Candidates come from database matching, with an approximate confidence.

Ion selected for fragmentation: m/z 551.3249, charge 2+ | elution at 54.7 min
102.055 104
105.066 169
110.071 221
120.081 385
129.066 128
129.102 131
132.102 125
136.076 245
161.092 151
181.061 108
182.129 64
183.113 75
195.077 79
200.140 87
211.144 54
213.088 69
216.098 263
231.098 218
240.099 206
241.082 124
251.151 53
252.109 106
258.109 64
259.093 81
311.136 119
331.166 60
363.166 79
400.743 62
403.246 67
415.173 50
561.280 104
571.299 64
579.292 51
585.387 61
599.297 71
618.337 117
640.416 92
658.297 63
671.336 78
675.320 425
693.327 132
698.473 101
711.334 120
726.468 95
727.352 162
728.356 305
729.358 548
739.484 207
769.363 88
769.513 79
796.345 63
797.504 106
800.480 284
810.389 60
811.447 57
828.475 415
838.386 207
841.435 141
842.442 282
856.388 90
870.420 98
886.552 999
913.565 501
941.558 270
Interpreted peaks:
- y8, 886.55
- a8, 913.57
- b7, 828.48
- immonium F, 120.08
- a7, 800.48
- b8, 941.56
- b2, 216.10
- y7, 739.48
- y2, 161.09
- b5, 618.34
- y6, 640.42
- b3, 363.17
- internal-FVR, 403.25
- b7-NH3, 811.45
Proposed peptide: SQFVRPLIAA - 99%
Error: +0.9 ppm
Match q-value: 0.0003
Order taken from the database: S1-Q2, P6-L7

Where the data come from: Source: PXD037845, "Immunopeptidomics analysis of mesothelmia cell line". The specimen is from Homo sapiens. Take into account that no protease digestion was applied to these peptides. Tandem mass spectra were obtained on Orbitrap Fusion.